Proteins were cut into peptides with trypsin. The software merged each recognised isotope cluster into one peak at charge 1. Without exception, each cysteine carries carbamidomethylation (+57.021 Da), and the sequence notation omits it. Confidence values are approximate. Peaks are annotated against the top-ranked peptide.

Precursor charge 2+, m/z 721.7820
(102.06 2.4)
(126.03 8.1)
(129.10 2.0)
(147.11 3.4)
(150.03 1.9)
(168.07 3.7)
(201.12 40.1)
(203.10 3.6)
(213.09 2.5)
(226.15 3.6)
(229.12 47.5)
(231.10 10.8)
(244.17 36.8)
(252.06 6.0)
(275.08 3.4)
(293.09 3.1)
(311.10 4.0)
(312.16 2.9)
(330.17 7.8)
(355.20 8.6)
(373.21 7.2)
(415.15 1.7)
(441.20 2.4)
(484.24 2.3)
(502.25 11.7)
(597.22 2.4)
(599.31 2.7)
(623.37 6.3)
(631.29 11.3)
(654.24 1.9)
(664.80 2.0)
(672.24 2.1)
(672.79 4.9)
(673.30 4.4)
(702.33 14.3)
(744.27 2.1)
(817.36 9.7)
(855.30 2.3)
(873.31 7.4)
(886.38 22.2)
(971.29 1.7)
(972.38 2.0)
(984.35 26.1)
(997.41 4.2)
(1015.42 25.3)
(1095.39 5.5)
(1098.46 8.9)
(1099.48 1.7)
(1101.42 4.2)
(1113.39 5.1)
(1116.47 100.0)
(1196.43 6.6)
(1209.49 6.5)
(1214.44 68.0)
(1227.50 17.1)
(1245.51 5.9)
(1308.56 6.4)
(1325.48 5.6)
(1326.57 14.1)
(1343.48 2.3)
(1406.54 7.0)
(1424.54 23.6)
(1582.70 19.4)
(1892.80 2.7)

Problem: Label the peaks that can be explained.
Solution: y1+ +K = 147.11, y2+ +P = 244.17, y3+ +E = 373.21, y4+ +E = 502.25, y5+ +E = 631.29, y6+ +A = 702.33, y7+ +D = 817.36, y8+ +S(+79.97) = 984.35, y9+ +E = 1113.39, y10+ +T = 1214.44, y11+ +E = 1343.48, y11++ = 672.24, b2+ +VE = 229.12, b3+ +T = 330.17, y1-H2O+ = 129.10, y2-H2O+ = 226.15, y3-H2O+ = 355.20, y4-H2O+ = 484.24, y8-H3PO4+ = 886.38, y9-H3PO4+ = 1015.42, y9-H2O+ = 1095.39, y10-H3PO4+ = 1116.47, y10-H2O+ = 1196.43, y11-H3PO4+ = 1245.51, y11-H2O+ = 1325.48, b3-H2O+ = 312.16, b4-H2O+ = 441.20, b9-H3PO4+ = 972.38, b10-H3PO4+ = 1101.42, a2+ = 201.12, precursor-H3PO4++ = 672.79, internal-ET-CO = 203.10, internal-ET-H2O = 213.09, internal-ET = 231.10, imm. E = 102.06

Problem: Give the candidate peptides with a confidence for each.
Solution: VETES(+79.97)DAEEEPK
Conf.: high, 99%
Alternative assignments: none in contention

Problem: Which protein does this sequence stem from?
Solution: Nucleolar protein 56 (A0A913Y311), residues 537 to 548.

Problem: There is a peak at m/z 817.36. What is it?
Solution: m/z 817.36, ion y7+, the last 7 residues (DAEEEPK), charge 1+.

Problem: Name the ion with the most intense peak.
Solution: The m/z 1116.47 peak is y10-H3PO4+, meaning the last 10 residues (TESDAEEEPK), charge 1+ after loss of phosphoric acid.